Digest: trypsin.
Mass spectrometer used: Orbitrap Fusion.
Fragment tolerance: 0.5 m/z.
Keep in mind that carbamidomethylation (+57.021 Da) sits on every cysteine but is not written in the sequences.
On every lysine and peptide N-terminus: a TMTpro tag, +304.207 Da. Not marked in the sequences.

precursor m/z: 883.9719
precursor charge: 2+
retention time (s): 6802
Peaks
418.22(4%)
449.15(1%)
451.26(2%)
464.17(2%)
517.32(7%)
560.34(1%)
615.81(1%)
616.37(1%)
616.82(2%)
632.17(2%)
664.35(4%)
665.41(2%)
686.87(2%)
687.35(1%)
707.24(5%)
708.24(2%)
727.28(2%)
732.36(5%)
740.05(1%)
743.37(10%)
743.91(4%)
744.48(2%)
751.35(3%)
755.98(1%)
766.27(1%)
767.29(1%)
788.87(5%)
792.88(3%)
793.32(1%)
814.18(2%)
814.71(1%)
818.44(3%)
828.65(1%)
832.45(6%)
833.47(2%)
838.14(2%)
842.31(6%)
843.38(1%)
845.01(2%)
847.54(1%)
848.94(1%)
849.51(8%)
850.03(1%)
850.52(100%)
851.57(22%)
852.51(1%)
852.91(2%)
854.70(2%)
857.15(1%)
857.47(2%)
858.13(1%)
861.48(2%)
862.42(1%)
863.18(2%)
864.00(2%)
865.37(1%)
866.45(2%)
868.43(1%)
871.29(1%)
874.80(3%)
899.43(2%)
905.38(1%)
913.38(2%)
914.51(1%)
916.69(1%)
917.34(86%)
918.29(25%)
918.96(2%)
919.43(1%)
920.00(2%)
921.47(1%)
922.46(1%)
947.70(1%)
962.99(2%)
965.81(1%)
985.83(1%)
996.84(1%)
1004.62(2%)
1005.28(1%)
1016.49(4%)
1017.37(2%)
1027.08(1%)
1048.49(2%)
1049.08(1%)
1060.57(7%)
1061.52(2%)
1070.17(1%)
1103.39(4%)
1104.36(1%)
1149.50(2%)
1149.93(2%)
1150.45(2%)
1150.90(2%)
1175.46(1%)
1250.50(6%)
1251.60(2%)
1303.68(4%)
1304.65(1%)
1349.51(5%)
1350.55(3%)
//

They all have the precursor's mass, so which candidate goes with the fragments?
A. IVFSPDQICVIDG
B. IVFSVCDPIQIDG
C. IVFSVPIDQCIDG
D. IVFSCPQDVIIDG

IVFSVPIDQCIDG, option C. For the b and y ions, the match counts are 10 for A, 10 for B, 16 for C and 10 for D.

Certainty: near certain
Interpreted peaks: 418.22 [b1]; 517.32 [b2]; 664.35 [b3]; 665.41 [b3 M+1]; 707.24 [y6]; 708.24 [y6 M+1]; 751.35 [b4]; 832.45 [b5-H2O]; 833.47 [b5-H2O M+1]; 850.52 [b5]; 851.57 [b5 M+1]; 899.43 [y8-H2O]; 917.34 [y8]; 918.29 [y8 M+1]; 1016.49 [y9]; 1017.37 [y9 M+1]; 1060.57 [b7]; 1061.52 [b7 M+1]; 1103.39 [y10]; 1104.36 [y10 M+1]; 1250.50 [y11]; 1251.60 [y11 M+1]; 1303.68 [b9]; 1304.65 [b9 M+1]; 1349.51 [y12]; 1350.55 [y12 M+1]